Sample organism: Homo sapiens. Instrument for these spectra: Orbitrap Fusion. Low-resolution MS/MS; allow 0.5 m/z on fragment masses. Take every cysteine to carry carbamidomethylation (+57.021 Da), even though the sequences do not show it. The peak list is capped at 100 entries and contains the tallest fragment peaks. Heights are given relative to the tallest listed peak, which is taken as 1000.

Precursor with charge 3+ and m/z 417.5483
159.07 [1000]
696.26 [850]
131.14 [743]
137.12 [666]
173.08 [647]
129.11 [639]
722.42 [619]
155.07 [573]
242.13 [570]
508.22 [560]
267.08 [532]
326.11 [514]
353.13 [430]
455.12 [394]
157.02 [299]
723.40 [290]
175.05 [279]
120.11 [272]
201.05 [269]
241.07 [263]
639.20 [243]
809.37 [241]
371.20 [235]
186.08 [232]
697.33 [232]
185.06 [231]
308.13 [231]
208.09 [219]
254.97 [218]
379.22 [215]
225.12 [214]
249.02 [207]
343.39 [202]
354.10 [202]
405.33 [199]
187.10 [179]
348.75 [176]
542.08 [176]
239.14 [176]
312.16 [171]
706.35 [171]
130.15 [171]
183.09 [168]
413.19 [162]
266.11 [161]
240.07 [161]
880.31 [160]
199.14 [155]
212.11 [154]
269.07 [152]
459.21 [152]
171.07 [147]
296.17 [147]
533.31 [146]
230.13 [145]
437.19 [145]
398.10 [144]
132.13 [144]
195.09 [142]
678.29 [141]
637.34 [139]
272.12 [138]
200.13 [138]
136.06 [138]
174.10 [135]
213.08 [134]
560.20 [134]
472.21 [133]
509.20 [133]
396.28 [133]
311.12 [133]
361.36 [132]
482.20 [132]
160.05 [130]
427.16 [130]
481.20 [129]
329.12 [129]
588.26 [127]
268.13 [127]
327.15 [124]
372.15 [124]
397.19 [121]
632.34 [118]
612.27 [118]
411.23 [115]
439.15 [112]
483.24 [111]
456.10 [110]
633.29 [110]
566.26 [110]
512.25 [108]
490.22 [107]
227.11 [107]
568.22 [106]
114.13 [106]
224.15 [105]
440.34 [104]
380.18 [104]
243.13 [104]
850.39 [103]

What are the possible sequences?
LQEALGMHESK[Label:13C(6)15N(2)] 95%

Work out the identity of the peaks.
y1-H2O = 137.12; y1 = 155.07; b2-H2O or y2-H2O = 224.15; b2-NH3 or y2-NH3 = 225.12; y2 or b2 = 242.13; y6(2+) = 348.75; b3-H2O or y3-H2O = 353.13; y3 or b3 = 371.20; y7(2+) = 405.33; y4-H2O = 490.22; y4 = 508.22; y4 iso1 = 509.20; b6 = 612.27; y5 = 639.20; y6 = 696.26; y6 iso1 = 697.33; y7 = 809.37; y8 or b8 = 880.31

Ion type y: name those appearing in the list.
y1, y4, y5, y6 and y7.

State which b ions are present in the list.
b6.

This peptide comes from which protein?
ATP-dependent RNA helicase DHX30 (DHX30, Q7L2E3), residues 688 to 698.